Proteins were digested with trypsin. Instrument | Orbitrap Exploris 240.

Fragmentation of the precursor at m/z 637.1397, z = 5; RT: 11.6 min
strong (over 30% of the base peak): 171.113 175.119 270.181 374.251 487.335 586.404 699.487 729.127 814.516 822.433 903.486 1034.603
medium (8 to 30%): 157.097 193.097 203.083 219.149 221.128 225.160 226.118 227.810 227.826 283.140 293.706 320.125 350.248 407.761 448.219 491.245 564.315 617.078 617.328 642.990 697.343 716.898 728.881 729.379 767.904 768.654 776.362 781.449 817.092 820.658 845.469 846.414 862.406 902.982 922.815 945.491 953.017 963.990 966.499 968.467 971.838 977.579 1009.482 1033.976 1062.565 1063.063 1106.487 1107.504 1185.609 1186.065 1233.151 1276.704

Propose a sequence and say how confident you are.
IGVFGDKPPFGYVDEKGVNQGYDIVLAKR (prob. 99%)

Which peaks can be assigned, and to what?
487.335 = y4, 586.404 = y5, 171.113 = b2, 822.433 = y22^3, 814.516 = y7, 903.486 = y16^2 M+1, 374.251 = y3, 699.487 = y6, 1034.603 = y9, 175.119 = y1, 270.181 = b3, 716.898 = y13^2, 902.982 = y16^2, 845.469 = y15^2, 1063.063 = y19^2 M+1, 1233.151 = y22^2, 977.579 = y8, 350.248 = y6^2, 293.706 = y5^2, 320.125 = internal FGD, 407.761 = y7^2, 157.097 = internal GV, 448.219 = internal FGDK, 1276.704 = y11, 1062.565 = y19^2

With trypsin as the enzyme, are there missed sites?
Missed cleavage count: 2; located after K16 and K28.

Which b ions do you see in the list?
b2 and b3.